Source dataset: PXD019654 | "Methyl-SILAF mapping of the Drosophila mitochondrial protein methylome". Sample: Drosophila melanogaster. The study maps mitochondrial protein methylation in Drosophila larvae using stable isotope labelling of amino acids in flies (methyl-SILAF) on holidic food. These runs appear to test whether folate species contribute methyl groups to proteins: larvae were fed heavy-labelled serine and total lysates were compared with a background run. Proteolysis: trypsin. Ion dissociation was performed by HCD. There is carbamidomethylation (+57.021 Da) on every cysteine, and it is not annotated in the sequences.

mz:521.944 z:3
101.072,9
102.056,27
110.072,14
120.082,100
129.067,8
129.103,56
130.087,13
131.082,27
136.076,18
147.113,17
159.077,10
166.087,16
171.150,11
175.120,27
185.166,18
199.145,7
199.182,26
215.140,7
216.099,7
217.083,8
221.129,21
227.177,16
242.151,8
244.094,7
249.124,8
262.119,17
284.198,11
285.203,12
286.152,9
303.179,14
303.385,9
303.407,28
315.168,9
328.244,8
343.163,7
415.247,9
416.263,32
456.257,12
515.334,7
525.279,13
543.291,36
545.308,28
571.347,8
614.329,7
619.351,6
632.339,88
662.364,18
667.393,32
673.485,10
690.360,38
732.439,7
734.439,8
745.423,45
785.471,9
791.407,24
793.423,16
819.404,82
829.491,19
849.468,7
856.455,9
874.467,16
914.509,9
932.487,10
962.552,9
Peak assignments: [(175.120, "y1"), (303.179, "y2"), (416.263, "y3"), (545.308, "y4"), (632.339, "y5"), (745.423, "y6"), (874.467, "y7"), (456.257, "b4"), (543.291, "b5"), (690.360, "b6"), (819.404, "b7"), (932.487, "b8"), (286.152, "y2-17"), (614.329, "y5-18"), (856.455, "y7-18"), (525.279, "b5-18"), (662.364, "a6"), (791.407, "a7"), (217.083, "int(ES)"), (242.151, "int(LQ)"), (101.072, "immonium Q"), (102.056, "immonium E"), (120.082, "immonium F")]
What it could be:
1. RLGESFELSELQR, firm, 99%
Calculated monoisotopic mass: 1562.8053 Da; Intensity explained: 54%; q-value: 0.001; Protein: Large ribosomal subunit protein mL44 (mRpL44, Q7K141); Protein positions: 86-98; Neutral mass: 1562.810 Da; Residues whose order the peaks leave open: R1-E4